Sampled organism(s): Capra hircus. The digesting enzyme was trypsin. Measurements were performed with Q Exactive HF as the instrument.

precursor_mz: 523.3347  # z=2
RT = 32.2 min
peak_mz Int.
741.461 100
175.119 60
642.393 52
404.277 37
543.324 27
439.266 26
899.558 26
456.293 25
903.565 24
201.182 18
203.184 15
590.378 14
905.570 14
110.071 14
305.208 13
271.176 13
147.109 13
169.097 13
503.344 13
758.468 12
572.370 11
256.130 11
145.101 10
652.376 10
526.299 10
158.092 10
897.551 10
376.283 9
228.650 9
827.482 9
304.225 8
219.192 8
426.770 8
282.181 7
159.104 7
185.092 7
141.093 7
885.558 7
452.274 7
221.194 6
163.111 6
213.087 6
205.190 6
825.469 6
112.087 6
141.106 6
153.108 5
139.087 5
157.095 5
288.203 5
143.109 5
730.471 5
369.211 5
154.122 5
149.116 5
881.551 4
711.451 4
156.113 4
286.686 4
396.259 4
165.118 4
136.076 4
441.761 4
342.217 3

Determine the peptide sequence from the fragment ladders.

From precursor m/z 523.3347 and charge 2+, the neutral mass comes to 1044.655 Da.

Series: y; read from: C-terminus; start: water plus a proton (19.018):
y1 175.119: +156.101 = R
y2 288.203: +113.084 = L/I
y4 456.293: +168.090 = a gap consistent with A + P
y5 543.324: +87.031 = S
y6 642.393: +99.069 = V
Final y -> MH+: 403.27 = V with the terminal +304.21

b series, read from the N-terminus, starting from a proton (1.007):
b1 404.277: +403.270 = V with the terminal +304.21
b2 503.344: +99.067 = V
b3 590.378: +87.034 = S
b5 758.468: +168.090 = a gap consistent with A + P
(MH+ - H2O) less the final b ion: 269.18 = a gap consistent with L/I + R

These steps get as far as [iTRAQ8plex]-VVS[gap 168.090]LR, leaving the gaps open. Mass does not tell L from I, so L stands for either.

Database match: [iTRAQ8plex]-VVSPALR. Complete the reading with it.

168.090 = PA (calculated 168.090)
The peptide's calculated mass is 1044.660 Da.

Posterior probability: 95%
Peak identities: y1 = 175.119, y2 = 288.203, y4 = 456.293, y4++ = 228.650, y5 = 543.324, y6 = 642.393, b1 = 404.277, b2 = 503.344, b3 = 590.378, b5 = 758.468, y1-NH3 = 158.092, y2-NH3 = 271.176, y3-NH3 = 342.217, y4-NH3 = 439.266, y5-NH3 = 526.299, b3-H2O = 572.370, a1 = 376.283, a5 = 730.471, int. SP-CO = 157.095, int. PA = 169.097, int. SP = 185.092, int. SPA = 256.130, int. PAL = 282.181, int. SPAL = 369.211, imm R-NH3 = 112.087